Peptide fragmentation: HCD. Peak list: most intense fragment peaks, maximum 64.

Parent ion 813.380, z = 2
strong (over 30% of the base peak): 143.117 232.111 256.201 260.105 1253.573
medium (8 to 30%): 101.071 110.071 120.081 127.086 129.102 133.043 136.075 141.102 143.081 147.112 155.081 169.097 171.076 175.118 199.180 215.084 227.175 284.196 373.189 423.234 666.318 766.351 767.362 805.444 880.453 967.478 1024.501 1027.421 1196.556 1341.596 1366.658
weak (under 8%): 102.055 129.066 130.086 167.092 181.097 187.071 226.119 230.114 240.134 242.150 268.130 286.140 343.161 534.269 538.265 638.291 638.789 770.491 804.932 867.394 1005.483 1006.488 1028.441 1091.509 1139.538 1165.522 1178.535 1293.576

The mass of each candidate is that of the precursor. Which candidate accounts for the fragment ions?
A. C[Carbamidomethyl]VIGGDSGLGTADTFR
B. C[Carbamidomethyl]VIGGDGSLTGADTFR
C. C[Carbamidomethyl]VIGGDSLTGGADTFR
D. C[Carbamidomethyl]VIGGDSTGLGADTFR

Which one? B, C[Carbamidomethyl]VIGGDGSLTGADTFR.

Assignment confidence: 0.99
Marked peaks: GA-28 internal = 101.07; immonium F = 120.08; GA internal = 129.07; a1 = 133.04; y1 = 175.12; AD internal = 187.07; TGA internal = 230.11; a2 = 232.11; b2 = 260.11; IGGD internal = 343.16; b3 = 373.19; y3 = 423.23; y4 = 538.27; y6 = 666.32; y7 = 767.36; y8 = 880.45; y9 = 967.48; y10-18 = 1006.49; y10 = 1024.50; y11 = 1139.54; y12-18 = 1178.54; y12 = 1196.56; y13 = 1253.57; y14 = 1366.66